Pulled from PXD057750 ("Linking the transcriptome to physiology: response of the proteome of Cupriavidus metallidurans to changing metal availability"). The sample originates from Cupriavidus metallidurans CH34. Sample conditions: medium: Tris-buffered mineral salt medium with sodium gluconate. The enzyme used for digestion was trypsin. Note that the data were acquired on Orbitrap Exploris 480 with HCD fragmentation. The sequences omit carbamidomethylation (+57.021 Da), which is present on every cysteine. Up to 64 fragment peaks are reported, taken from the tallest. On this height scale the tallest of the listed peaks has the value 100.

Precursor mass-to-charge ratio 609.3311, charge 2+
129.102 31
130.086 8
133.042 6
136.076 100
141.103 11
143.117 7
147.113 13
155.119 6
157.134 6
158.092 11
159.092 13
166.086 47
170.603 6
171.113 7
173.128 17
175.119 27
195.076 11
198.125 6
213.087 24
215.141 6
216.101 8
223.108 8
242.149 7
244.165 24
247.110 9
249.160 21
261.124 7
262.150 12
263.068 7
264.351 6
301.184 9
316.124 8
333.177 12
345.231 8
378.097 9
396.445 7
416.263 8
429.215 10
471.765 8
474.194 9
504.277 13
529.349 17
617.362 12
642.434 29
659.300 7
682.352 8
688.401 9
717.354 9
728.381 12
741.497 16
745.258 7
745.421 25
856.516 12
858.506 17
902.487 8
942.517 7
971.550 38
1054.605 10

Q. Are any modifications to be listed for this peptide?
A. Yes, list oxidation on M2.

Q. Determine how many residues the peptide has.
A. Its length is 11 residues.

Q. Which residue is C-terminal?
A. It is arginine (R).

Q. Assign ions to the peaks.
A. 175.119 y1 +R, 345.231 y3 +GL, 416.263 y4 +A, 529.349 y5 +L, 642.434 y6 +L, 741.497 y7 +V, 856.516 y8 +D, 971.550 y9 +D, 247.110 b2 +VM[Oxidation], 158.092 y1-NH3, 242.149 int. LAG, 378.097 int. M[Oxidation]DD

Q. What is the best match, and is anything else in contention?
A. VM[Oxidation]DDVLLAGLR, 99%

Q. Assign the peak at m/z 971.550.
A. It is y9 at m/z 971.550: the last 9 residues (DDVLLAGLR), charge 1+.

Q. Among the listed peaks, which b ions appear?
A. b2.